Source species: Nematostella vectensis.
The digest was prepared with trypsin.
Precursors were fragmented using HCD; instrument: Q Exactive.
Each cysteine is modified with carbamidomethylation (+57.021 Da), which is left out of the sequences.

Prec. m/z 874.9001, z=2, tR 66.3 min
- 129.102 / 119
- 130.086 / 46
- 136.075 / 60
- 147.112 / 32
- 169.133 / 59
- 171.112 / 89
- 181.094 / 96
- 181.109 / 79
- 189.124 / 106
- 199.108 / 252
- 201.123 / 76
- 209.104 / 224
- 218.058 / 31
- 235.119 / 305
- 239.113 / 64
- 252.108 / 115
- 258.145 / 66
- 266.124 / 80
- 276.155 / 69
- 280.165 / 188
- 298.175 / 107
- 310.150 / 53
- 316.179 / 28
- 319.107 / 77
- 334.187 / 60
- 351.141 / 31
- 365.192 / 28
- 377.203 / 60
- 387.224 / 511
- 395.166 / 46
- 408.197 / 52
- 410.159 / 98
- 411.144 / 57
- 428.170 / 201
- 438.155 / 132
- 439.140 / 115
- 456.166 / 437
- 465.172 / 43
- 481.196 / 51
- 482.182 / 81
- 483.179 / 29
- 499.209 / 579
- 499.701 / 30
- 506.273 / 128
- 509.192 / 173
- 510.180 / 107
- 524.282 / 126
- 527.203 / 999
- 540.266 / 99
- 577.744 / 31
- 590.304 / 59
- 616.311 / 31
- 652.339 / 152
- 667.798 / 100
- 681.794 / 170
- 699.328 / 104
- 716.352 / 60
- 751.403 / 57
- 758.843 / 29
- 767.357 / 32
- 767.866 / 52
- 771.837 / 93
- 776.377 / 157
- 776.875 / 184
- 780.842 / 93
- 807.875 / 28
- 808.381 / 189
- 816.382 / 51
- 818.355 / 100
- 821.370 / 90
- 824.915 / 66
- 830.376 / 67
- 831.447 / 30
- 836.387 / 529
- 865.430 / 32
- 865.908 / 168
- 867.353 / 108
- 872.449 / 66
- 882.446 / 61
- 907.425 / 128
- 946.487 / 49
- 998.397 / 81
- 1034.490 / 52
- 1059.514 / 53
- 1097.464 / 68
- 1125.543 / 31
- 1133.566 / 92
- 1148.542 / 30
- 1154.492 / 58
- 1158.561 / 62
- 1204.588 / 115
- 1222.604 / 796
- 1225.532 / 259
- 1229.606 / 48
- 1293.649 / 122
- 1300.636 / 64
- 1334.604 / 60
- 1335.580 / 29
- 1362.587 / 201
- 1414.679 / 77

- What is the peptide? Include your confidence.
  CGTHAPGWMVGAHPTVA
Match confidence: 0.99

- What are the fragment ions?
  189.124 = y2, 387.224 = y4, 524.282 = y5, 652.339 = y7, 751.403 = y8, 882.446 = y9, 1125.543 = y11, 1222.604 = y12, 1293.649 = y13, 218.058 = b2, 319.107 = b3, 456.166 = b4, 527.203 = b5, 867.353 = b8, 998.397 = b9, 499.701 = b9^2, 1097.464 = b10, 1154.492 = b11, 577.744 = b11^2, 1225.532 = b12, 1362.587 = b13, 681.794 = b13^2, 780.842 = b15^2, 830.376 = b16^2, 171.112 = y2-H2O, 506.273 = y5-H2O, 1204.588 = y12-H2O, 438.155 = b4-H2O, 509.192 = b5-H2O, 771.837 = b15-H2O^2, 821.370 = b16-H2O^2, 428.170 = a4, 499.209 = a5, 865.908 = p-H2O^2, 181.109 = int. HA-CO, 199.108 = int. PT, 201.123 = int. TV, 209.104 = int. HA, 235.119 = int. HP, 239.113 = int. TH, 266.124 = int. GAH, 280.165 = int. PTV-H2O, 298.175 = int. PTV, 310.150 = int. THA, 365.192 = int. VGAH

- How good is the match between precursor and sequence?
  The theoretical value, m/z 874.9034, yields a relative error of -3.8 ppm.